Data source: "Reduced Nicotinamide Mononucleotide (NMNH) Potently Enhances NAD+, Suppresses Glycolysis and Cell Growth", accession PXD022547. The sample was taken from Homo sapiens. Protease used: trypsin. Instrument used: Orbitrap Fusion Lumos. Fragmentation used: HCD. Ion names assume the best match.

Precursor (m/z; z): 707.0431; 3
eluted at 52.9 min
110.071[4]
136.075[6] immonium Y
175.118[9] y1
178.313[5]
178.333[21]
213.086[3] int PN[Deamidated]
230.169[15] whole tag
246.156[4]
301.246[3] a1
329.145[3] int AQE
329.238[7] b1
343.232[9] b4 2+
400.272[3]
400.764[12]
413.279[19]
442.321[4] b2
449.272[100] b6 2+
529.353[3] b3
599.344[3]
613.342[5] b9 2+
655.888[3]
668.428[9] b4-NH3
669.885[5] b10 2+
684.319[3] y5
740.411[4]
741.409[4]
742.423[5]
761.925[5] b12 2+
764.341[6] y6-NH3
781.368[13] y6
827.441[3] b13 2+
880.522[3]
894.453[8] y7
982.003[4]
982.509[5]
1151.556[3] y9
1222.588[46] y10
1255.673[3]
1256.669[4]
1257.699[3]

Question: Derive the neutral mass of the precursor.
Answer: M = (m/z − 1.00728) × 3 = 2118.107 Da.

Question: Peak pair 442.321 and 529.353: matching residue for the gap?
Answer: A difference of 87.032 is observed; it matches serine (S), residue mass 87.032.

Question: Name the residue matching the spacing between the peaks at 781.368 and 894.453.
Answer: Taking the difference yields 113.085, in agreement with leucine or isoleucine (L/I), residue mass 113.084.

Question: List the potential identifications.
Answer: [TMT6plex]-VLSRPN[Deamidated]AQELPSMYQR, probability 99%